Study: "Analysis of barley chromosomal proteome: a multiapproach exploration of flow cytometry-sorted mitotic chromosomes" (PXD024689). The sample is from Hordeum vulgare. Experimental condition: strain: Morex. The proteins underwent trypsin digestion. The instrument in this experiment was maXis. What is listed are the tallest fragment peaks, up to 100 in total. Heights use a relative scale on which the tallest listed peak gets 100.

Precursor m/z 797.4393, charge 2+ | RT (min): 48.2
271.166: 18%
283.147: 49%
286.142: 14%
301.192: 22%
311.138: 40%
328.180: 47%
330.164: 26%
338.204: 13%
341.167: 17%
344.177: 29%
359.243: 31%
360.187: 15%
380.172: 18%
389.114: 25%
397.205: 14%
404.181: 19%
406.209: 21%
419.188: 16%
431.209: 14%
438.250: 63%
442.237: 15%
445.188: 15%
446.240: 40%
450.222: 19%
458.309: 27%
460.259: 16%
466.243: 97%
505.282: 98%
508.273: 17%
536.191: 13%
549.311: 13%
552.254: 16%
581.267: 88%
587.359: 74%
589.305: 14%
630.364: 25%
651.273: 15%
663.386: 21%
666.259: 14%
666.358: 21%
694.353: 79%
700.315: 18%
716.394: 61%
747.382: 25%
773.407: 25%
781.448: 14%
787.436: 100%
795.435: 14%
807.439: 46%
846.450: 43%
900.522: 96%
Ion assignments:
y3 359.243
y4 458.309
y5 587.359
y6 716.394
y7 787.436
y8 900.522
b4 466.243
b5 581.267
b6 694.353
b7 807.439
b12-NH3²⁺ 666.358
a3 301.192
a4 438.250
ID: SQLHDLLAEEVLAR
ID confidence: 99%
Formula: C69H116N20O23; Mass error: +7.4 ppm; Explained intensity: 48%; Neutral mass: 1592.864 Da; Residues the ladder does not order: S1-H4, L12-R14